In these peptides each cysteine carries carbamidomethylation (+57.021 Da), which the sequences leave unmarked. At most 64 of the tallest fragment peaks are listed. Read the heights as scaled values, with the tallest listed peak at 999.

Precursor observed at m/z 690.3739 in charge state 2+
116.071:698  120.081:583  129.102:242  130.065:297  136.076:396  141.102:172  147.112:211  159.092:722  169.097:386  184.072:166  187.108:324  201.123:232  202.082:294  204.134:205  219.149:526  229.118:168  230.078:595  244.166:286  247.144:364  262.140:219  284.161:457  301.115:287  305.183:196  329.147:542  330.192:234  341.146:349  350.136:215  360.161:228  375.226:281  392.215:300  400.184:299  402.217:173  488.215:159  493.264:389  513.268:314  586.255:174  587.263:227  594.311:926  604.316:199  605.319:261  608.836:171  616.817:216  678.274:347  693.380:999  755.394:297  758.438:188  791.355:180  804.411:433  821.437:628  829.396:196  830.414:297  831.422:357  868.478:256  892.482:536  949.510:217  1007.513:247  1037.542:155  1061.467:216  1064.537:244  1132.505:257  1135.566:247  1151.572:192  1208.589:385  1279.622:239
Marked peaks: 116.071 y1 | 169.097 y2-H2O | 187.108 y2 | 284.161 y3 | 301.115 b4 | 400.184 b5 | 513.268 b6 | 755.394 b8 | 868.478 b9
Assignment: DAGGVLIELVEPAP
Est. probability: 0.90
Alternative assignments: -
Molecular formula: C62H102N14O21; Precursor mass error: -0.8 ppm; Matched intensity: 16%; Bonds covered: 8 of 13; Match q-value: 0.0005; Species: Mycobacterium tuberculosis; Residues whose order the peaks leave open: D1-G4, I7-E8, V10-E11
Likely interfering peptide: NDVADYLAGSGWQVTTSTGK/3 at m/z 690.66, with 147.112 y1 | 204.134 y2 | 230.078 b2 | 305.183 y3 | 329.147 b3 | 392.215 y4 | 493.264 y5 | 594.311 y6 | 678.274 b6 | 693.380 y7 | 791.355 b7 | 821.437 y8 | 1007.513 y9 | 1064.537 y10 | 1151.572 y11 | 1208.589 y12 | 1279.622 y13

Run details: Sample from Mycobacterium tuberculosis H37Rv. The protein sample was treated with trypsin for digestion. The spectra were recorded on Orbitrap Eclipse.